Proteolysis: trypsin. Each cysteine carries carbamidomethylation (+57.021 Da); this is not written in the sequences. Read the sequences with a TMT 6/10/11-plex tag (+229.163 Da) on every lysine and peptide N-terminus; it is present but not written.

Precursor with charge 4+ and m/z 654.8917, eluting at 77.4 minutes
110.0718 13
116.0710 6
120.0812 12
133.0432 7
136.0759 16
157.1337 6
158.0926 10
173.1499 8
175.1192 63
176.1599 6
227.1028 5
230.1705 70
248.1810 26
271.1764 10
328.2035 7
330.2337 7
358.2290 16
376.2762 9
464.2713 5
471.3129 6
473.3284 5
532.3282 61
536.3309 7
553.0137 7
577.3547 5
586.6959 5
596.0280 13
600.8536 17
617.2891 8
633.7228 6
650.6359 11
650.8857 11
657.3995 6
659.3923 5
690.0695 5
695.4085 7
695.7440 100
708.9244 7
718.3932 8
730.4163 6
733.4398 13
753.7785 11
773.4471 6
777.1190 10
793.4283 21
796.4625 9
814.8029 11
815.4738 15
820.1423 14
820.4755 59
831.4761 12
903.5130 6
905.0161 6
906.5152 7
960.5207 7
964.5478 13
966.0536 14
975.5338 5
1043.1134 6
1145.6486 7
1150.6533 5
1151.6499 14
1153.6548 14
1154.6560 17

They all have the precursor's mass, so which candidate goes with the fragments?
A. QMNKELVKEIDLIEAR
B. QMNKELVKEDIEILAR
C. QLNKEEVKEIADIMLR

Pick C, QLNKEEVKEIADIMLR. Ion types: b and y; matched: 4 for A, 4 for B and 21 for C.

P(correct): 99%
Assigned peaks: 695.7440 b12+++ | 230.1705 tag ion | 175.1192 y1+ | 532.3282 y4+ | 600.8536 b6++ | 358.2290 b1+ | 733.4398 b13+++ | 596.0280 b9+++ | 831.4761 y7+ | 650.6359 prec-NH3++++ | 650.8857 prec-NH3++++ iso1 | 753.7785 y15+++ | 777.1190 b14+++ | 271.1764 y2-NH3+ | 158.0926 y1-NH3+ | 718.3932 y6+ | 960.5207 y8+ | 330.2337 a1+ | 553.0137 b8+++ | 708.9244 y10++ | 536.3309 b5++ | 1043.1134 b12++ | 471.3129 b2+ | 657.3995 b11+++ | 633.7228 b10+++ | 773.4471 y11++ | 659.3923 y9++